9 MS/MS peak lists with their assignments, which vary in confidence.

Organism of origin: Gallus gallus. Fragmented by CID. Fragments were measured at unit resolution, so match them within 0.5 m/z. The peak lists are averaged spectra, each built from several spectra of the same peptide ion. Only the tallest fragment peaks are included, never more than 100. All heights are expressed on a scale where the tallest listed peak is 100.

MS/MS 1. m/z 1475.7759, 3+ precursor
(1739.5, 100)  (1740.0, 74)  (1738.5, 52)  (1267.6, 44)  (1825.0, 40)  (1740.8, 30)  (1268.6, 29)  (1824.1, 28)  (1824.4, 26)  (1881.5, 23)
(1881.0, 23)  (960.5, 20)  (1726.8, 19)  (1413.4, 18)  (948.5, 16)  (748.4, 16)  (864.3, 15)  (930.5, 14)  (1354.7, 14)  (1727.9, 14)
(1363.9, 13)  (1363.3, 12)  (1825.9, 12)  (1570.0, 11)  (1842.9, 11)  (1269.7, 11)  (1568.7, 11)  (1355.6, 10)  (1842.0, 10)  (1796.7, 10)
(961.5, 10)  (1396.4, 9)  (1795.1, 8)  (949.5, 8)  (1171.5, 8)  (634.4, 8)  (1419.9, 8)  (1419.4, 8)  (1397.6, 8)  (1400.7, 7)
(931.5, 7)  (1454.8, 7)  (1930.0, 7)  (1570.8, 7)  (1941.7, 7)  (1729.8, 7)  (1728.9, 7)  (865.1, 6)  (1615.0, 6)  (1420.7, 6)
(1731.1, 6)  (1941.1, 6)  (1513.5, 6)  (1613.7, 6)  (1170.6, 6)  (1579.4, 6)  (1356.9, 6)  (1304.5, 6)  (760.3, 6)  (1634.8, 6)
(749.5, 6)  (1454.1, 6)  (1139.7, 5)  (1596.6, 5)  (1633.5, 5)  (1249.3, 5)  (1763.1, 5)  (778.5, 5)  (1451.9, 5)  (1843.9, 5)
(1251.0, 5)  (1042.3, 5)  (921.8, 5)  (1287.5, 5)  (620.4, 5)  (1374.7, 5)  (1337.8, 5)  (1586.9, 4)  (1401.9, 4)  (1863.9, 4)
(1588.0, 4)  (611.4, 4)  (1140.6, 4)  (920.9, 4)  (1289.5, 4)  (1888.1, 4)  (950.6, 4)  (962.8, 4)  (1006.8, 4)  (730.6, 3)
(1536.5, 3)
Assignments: 634.4: y(5); 748.4: y(6); 960.5: y(8); 1170.6: y(10); 1267.6: y(11); 1354.7: y(12); 1613.7: y(14); 1726.8: y(15); 1842.0: y(16); 1941.1: y(17); 1570.0: y(31)^2; 1739.5: y(34)^2; 1824.4: y(36)^2; 1881.0: y(37)^2; 1396.4: y(41)^3; 778.5: b(7); 948.5: b(9); 1400.7: b(13); 1586.9: b(15); 1536.5: b(31)^2; 760.3: b(7)-H2O; 930.5: b(9)-H2O; 749.5: y(6)+i; 931.5: b(9)-H2O+i; 949.5: b(9)+i; 961.5: y(8)+i; 1268.6: y(11)+i; 1355.6: y(12)+i; 1588.0: b(15)+i; 1727.9: y(15)+i; 1842.9: y(16)+i
Peptide: HTVPMVLGLPLELSVCGAALAQAAAAVDIQMSPPLPDNFRPSK
Conf.: 0.90

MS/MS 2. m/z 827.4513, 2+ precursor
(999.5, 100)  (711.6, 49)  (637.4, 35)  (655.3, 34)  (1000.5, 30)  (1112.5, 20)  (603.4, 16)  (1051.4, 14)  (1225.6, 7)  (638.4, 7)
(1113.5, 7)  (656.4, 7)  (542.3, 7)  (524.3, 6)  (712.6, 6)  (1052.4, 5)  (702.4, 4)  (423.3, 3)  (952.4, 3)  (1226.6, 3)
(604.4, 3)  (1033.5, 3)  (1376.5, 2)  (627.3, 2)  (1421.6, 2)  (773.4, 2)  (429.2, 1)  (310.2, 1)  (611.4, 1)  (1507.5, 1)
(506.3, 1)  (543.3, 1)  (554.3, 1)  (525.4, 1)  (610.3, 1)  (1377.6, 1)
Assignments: 506.3: y(4); 603.4: y(5); 702.4: y(6); 999.5: y(9); 1112.5: y(10); 1225.6: y(11); 711.6: y(13)^2; 429.2: b(4); 542.3: b(5); 655.3: b(6); 952.4: b(9); 1051.4: b(10); 1376.5: b(13); 524.3: b(5)-H2O; 637.4: b(6)-H2O; 1033.5: b(10)-H2O; 627.3: a(6); 525.4: b(5)-H2O+i; 543.3: b(5)+i; 604.4: y(5)+i; 638.4: b(6)-H2O+i; 656.4: b(6)+i; 1000.5: y(9)+i; 1052.4: b(10)+i; 1113.5: y(10)+i; 1226.6: y(11)+i; 1377.6: b(13)+i
Peptide: MTPVLLPEAVPDIMK
Conf.: 0.99

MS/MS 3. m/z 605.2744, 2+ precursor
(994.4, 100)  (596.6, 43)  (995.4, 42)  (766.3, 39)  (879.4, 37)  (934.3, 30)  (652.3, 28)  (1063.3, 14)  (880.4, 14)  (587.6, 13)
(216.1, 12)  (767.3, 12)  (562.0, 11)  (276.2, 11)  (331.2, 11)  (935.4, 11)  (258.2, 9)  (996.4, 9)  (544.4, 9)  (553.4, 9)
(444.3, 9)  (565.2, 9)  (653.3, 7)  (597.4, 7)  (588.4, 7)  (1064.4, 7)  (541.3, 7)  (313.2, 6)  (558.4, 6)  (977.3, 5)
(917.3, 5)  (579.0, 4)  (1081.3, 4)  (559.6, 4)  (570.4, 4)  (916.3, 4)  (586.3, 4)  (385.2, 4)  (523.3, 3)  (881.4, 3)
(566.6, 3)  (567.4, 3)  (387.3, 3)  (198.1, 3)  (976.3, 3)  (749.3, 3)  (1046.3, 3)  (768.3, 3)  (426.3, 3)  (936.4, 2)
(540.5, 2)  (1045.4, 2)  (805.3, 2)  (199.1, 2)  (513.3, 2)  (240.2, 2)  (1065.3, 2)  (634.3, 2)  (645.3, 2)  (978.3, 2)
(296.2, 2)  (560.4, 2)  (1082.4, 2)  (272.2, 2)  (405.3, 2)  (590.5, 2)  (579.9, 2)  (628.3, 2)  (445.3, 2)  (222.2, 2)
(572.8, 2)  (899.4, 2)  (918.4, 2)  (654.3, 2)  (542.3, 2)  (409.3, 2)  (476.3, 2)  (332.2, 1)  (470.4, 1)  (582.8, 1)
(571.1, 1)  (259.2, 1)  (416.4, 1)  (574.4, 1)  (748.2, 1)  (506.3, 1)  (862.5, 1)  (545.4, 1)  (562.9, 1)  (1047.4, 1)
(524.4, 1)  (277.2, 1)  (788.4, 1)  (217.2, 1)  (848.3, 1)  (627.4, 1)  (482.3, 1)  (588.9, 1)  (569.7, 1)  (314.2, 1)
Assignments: 276.2: y(2); 565.2: y(4); 652.3: y(5); 766.3: y(6); 879.4: y(7); 994.4: y(8); 562.0: y(9)^2; 216.1: b(2); 331.2: b(3); 444.3: b(4); 558.4: b(5); 805.3: b(7); 934.3: b(8); 1063.3: b(9); 258.2: y(2)-H2O; 749.3: y(6)-NH3; 977.3: y(8)-NH3; 198.1: b(2)-H2O; 313.2: b(3)-H2O; 426.3: b(4)-H2O; 541.3: b(5)-NH3; 916.3: b(8)-H2O; 917.3: b(8)-NH3; 1045.4: b(9)-H2O; 596.6: parent-H2O^2; 445.3: b(4)+i; 542.3: b(5)-NH3+i; 653.3: y(5)+i; 767.3: y(6)+i; 880.4: y(7)+i; 918.4: b(8)-NH3+i; 935.4: b(8)+i; 978.3: y(8)-NH3+i; 995.4: y(8)+i; 1064.4: b(9)+i
Peptide: SKDLNSC[Carbamidomethyl]EEK
Conf.: 0.99

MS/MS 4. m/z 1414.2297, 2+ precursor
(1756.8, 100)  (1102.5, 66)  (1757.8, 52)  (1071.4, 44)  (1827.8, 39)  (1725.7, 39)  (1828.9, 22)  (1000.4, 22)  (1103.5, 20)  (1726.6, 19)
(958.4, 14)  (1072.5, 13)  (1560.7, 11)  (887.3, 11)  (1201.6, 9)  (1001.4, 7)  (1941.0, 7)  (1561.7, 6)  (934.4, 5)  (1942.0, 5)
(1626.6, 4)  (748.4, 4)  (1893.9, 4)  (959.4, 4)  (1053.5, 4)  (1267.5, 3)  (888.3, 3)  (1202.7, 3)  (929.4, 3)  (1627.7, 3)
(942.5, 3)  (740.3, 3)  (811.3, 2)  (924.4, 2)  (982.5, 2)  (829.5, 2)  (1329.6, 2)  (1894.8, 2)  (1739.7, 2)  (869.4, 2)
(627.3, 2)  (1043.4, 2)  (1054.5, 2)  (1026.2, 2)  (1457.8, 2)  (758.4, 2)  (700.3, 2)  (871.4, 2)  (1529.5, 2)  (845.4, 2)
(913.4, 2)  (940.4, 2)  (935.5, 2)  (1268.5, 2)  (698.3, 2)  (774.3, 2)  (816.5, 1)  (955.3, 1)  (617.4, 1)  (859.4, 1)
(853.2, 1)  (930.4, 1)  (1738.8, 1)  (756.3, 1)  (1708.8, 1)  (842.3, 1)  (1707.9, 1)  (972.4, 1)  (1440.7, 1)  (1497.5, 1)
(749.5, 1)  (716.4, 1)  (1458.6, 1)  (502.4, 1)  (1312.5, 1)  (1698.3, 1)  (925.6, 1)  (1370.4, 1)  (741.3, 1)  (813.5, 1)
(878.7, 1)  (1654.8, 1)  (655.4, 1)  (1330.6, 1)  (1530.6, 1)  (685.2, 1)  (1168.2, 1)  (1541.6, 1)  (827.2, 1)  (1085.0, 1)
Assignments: 748.4: y(6); 934.4: y(7); 1102.5: y(9); 1201.6: y(10); 1329.6: y(11); 1560.7: y(13); 1756.8: y(15); 1827.8: y(16); 1941.0: y(17); 627.3: b(6); 740.3: b(7); 887.3: b(8); 1000.4: b(9); 1071.4: b(10); 1267.5: b(12); 1626.6: b(15); 1725.7: b(16); 1893.9: b(18); 1739.7: y(15)-NH3; 869.4: b(8)-H2O; 982.5: b(9)-H2O; 1053.5: b(10)-H2O; 1043.4: a(10); 741.3: b(7)+i; 749.5: y(6)+i; 888.3: b(8)+i; 935.5: y(7)+i; 1001.4: b(9)+i; 1054.5: b(10)-H2O+i; 1072.5: b(10)+i; 1103.5: y(9)+i; 1202.7: y(10)+i; 1268.5: b(12)+i; 1330.6: y(11)+i; 1561.7: y(13)+i; 1627.7: b(15)+i; 1726.6: b(16)+i; 1757.8: y(15)+i; 1828.9: y(16)+i; 1894.8: b(18)+i; 1942.0: y(17)+i
Peptide: AALLEELFLAPVCQQVPAWMDDVLR
Conf.: 0.99

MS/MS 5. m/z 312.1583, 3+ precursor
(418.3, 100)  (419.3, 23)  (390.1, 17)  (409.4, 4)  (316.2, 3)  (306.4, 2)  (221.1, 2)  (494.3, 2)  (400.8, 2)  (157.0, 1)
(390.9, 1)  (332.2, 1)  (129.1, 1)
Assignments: 316.2: y(5)^2; 390.1: y(6)^2; 418.3: y(7)^2; 221.1: b(4)^2; 306.4: parent-H2O^3
Peptide: VGFHCFPK
Conf.: 0.99

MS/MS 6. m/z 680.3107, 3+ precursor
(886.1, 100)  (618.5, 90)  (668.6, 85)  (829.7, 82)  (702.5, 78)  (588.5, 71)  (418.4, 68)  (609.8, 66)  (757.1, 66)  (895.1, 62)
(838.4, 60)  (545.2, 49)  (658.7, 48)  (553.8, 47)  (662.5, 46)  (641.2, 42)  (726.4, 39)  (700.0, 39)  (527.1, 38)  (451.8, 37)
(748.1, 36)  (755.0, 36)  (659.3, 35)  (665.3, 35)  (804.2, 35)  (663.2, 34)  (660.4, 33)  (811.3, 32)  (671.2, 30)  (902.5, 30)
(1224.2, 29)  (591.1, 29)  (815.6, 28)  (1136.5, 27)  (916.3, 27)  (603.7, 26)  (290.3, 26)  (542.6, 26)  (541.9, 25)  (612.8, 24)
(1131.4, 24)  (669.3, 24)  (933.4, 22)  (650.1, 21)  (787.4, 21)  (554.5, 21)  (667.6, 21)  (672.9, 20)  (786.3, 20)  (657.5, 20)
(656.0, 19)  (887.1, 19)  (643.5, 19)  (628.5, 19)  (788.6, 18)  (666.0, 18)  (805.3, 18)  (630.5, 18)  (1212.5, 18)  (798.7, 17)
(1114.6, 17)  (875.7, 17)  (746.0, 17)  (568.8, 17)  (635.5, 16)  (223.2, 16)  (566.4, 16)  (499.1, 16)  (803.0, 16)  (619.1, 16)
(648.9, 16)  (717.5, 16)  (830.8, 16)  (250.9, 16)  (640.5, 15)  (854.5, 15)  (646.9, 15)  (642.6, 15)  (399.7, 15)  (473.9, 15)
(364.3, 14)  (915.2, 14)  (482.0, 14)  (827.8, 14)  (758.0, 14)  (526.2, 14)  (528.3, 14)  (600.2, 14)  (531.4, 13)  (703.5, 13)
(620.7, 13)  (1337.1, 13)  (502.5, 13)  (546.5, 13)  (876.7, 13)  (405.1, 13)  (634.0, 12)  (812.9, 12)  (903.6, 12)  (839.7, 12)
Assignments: 290.3: y(2); 418.4: y(3); 531.4: y(4); 588.5: y(5); 702.5: y(6); 815.6: y(7); 482.0: y(8)^2; 553.8: y(10)^2; 618.5: y(11)^2; 700.0: y(12)^2; 757.1: y(13)^2; 838.4: y(14)^2; 895.1: y(15)^2; 364.3: b(3); 527.1: b(4); 641.2: b(5); 804.2: b(6); 933.4: b(7); 612.8: b(10)^2; 669.3: b(11)^2; 726.4: b(12)^2; 755.0: b(13)^2; 811.3: b(14)^2; 875.7: b(15)^2; 786.3: b(6)-H2O; 787.4: b(6)-NH3; 717.5: b(12)-H2O^2; 746.0: b(13)-H2O^2; 223.2: a(2); 703.5: y(6)+i; 805.3: b(6)+i
Peptide: SYLYNYEGSM[Oxidation]LNGLQDR
Conf.: 0.99

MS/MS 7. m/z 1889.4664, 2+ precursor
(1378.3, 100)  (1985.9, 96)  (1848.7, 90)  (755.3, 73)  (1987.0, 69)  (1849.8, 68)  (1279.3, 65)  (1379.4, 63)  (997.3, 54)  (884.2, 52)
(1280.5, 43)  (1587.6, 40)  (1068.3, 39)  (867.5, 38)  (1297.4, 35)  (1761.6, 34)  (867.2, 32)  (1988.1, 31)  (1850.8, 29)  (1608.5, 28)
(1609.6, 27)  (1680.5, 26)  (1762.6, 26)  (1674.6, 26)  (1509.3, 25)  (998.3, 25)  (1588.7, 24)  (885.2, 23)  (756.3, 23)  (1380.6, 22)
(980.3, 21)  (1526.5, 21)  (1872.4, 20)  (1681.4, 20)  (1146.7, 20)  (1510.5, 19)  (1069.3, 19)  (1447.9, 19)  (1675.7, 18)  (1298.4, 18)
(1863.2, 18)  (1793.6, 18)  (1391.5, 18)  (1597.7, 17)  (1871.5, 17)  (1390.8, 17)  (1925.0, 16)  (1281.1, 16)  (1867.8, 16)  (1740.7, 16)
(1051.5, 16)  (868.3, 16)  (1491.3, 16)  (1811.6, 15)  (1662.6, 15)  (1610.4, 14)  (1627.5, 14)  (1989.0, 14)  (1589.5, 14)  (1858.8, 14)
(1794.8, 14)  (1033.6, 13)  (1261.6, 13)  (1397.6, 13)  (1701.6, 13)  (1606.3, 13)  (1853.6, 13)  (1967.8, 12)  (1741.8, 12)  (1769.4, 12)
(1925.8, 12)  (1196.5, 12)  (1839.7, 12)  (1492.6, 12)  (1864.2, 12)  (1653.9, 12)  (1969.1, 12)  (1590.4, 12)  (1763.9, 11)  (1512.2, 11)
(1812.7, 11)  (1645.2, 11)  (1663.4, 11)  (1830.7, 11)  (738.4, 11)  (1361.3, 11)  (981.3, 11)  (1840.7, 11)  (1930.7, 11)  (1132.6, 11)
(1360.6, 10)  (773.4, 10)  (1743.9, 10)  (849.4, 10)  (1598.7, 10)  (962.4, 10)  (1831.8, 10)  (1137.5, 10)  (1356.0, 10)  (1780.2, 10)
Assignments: 773.4: y(7); 1261.6: y(11); 1587.6: y(14); 1674.6: y(15); 1761.6: y(16); 1848.7: y(17); 1985.9: y(18); 1512.2: y(28)^2; 1769.4: y(32)^2; 884.2: b(7); 997.3: b(8); 1068.3: b(9); 1196.5: b(10); 1297.4: b(11); 1608.5: b(14); 1830.7: y(17)-H2O; 1967.8: y(18)-H2O; 867.2: b(7)-NH3; 980.3: b(8)-NH3; 1279.3: b(11)-H2O; 1492.6: b(13)-NH3; 1662.6: b(15)-NH3; 755.3: y(7)-H2O or b(6); 885.2: b(7)+i; 981.3: b(8)-NH3+i; 998.3: b(8)+i; 1069.3: b(9)+i; 1280.5: b(11)-H2O+i; 1298.4: b(11)+i; 1588.7: y(14)+i; 1609.6: b(14)+i; 1663.4: b(15)-NH3+i; 1675.7: y(15)+i; 1762.6: y(16)+i; 1831.8: y(17)-H2O+i; 1849.8: y(17)+i; 1987.0: y(18)+i
Peptide: Q[Gln->pyro-Glu]ELTNWEIAQTVLVALHSSSPTQEVMEEATLIVK
Conf.: 0.99

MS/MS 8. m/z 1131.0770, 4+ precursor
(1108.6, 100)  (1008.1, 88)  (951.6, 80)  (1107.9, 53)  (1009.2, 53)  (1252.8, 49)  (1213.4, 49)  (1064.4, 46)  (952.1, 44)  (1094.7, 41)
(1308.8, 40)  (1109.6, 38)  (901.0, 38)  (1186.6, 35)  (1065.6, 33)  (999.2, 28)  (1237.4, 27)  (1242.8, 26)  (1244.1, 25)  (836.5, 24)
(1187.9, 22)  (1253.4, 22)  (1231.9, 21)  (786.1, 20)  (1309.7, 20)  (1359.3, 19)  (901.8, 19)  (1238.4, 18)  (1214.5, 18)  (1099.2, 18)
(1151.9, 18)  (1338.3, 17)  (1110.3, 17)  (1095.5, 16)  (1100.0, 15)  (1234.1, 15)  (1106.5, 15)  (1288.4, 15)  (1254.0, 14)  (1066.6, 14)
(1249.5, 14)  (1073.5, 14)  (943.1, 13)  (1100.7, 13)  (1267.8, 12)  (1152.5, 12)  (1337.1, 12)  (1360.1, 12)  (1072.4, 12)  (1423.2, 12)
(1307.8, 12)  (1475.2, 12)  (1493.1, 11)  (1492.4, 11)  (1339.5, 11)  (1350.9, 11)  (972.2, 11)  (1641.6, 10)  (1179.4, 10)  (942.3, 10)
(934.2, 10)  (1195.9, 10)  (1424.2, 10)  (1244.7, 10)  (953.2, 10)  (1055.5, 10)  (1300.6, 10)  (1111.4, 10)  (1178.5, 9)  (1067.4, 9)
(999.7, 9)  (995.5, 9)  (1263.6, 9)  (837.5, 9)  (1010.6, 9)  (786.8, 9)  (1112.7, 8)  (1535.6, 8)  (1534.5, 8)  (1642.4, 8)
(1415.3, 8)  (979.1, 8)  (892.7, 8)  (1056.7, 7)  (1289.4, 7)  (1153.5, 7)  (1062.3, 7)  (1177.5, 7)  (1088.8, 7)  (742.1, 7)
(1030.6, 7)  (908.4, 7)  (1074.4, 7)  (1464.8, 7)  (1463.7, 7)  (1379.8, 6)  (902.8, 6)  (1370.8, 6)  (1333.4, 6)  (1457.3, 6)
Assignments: 1237.4: b(11); 1534.5: b(14); 1108.6: b(21)^2; 1151.9: b(22)^2; 1308.8: b(25)^2; 1359.3: b(26)^2; 1186.6: b(23)-H2O^2; 1238.4: b(11)+i; 1535.6: b(14)+i
Peptide: MTACIVLFETKPSLPIVVAMASSLLTETSLQVTSFM[Oxidation]YSHMK
Conf.: 0.50
Other possibilities: MTACIVLFETKPSLPIVVAMASSLLTETSLQVTSFMYSHM[Oxidation]K - 0.40

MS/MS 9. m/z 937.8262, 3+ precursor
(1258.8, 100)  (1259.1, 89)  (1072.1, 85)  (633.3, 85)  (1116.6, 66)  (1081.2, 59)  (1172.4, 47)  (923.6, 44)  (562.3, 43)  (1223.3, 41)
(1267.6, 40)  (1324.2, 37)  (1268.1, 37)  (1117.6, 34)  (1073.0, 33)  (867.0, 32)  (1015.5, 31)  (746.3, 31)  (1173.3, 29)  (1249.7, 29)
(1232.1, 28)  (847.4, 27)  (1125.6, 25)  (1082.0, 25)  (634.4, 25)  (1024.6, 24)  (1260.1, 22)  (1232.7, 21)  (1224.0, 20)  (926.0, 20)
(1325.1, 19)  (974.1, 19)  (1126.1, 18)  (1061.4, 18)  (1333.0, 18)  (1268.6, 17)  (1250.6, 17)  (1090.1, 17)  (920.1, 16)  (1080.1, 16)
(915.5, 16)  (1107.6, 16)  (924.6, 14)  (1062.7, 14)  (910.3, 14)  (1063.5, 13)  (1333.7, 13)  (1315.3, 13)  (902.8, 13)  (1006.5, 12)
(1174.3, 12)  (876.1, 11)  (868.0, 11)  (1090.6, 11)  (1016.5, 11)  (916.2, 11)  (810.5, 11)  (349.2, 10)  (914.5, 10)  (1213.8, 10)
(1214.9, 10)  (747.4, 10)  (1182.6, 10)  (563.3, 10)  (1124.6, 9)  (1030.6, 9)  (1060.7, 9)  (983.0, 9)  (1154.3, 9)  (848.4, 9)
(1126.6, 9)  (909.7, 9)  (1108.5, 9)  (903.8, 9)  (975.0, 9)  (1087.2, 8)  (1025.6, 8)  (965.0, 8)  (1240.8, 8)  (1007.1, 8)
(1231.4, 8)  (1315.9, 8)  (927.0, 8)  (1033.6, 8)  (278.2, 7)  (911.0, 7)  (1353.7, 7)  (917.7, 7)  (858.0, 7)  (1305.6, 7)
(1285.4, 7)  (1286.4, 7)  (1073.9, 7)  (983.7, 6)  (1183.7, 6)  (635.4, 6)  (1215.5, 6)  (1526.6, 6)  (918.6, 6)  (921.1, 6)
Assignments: 278.2: y(2); 349.2: y(3); 562.3: y(5); 633.3: y(6); 746.3: y(7); 847.4: y(8); 1061.4: y(10); 1030.6: y(19)^2; 1087.2: y(20)^2; 1172.4: y(22)^2; 1259.1: y(24)^2; 1285.4: b(11); 876.1: b(16)^2; 983.0: b(18)^2; 1033.6: b(19)^2; 1090.1: b(20)^2; 1125.6: b(21)^2; 1182.6: b(22)^2; 1232.1: b(23)^2; 1267.6: b(24)^2; 867.0: b(16)-H2O^2; 923.6: b(17)-H2O^2; 974.1: b(18)-H2O^2; 1024.6: b(19)-H2O^2; 1081.2: b(20)-H2O^2; 1116.6: b(21)-H2O^2; 1223.3: b(23)-H2O^2 or y(23)^2; 1333.0: y(25)^2 or b(25)^2; 563.3: y(5)+i; 634.4: y(6)+i; 747.4: y(7)+i; 848.4: y(8)+i; 1286.4: b(11)+i
Peptide: M[Oxidation]M[Oxidation]ACAVIFETRPALALITTIANVAMK
Conf.: 0.99